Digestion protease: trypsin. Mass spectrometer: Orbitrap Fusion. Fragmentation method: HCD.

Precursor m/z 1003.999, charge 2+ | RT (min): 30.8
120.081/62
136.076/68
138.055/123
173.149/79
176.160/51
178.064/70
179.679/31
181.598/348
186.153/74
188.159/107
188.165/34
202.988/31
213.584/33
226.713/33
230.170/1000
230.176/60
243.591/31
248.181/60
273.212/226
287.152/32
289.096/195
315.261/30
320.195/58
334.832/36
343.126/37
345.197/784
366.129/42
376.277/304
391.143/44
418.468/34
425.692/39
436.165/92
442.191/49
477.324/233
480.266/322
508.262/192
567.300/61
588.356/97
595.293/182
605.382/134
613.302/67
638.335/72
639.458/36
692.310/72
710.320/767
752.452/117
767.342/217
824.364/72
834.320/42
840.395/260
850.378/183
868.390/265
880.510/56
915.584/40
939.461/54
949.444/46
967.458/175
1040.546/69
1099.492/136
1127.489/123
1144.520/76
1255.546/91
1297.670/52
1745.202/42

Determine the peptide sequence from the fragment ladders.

A neutral mass of 2005.983 Da follows from the precursor at m/z 1003.999 with charge 2+.

y ions, from the C-terminus, starting at water plus a proton (19.018):
y1 376.277: +357.259 = K(+229.16)
y2 477.324: +101.047 = T
y3 605.382: +128.058 = Q
y4 752.452: +147.070 = F
y5 880.510: +128.058 = Q
y6 1040.546: +160.036 = C(+57.02)
y? 1297.670: +257.124 = maybe A + W; order not shown
MH+ exceeds the last y ion by 709.32, corresponding to an open gap

b ladder as read from the N-terminus, with a proton (1.007) as the base:
b1 345.197: +344.190 = D with the terminal +229.16
b2 508.262: +163.065 = Y
b3 595.293: +87.031 = S
b4 710.320: +115.027 = D
b5 767.342: +57.022 = G
b6 868.390: +101.048 = T
b7 967.458: +99.068 = V
b8 1127.489: +160.031 = C(+57.02)
b9 1255.546: +128.057 = Q

[TMT6plex]-DYSDGTVC[Carbamidomethyl]QFQTK[TMT6plex] is the matched peptide, and its calculated mass is 2005.982 Da.

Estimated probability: 0.99
Marked peaks:
immonium F: 120.081
immonium Y: 136.076
intact tag: 230.170
C[Carbamidomethyl]Q internal: 289.096
b1: 345.197
YSD internal: 366.129
y1: 376.277
C[Carbamidomethyl]QF internal: 436.165
y2: 477.324
a2: 480.266
b2: 508.262
a3: 567.300
y3-NH3: 588.356
b3: 595.293
y3: 605.382
b4-H2O: 692.310
b4: 710.320
y4: 752.452
b5: 767.342
a6: 840.395
b6-H2O: 850.378
b6: 868.390
y5: 880.510
a7: 939.461
b7-H2O: 949.444
b7: 967.458
y6: 1040.546
a8: 1099.492
b8: 1127.489
b9: 1255.546
y9: 1297.670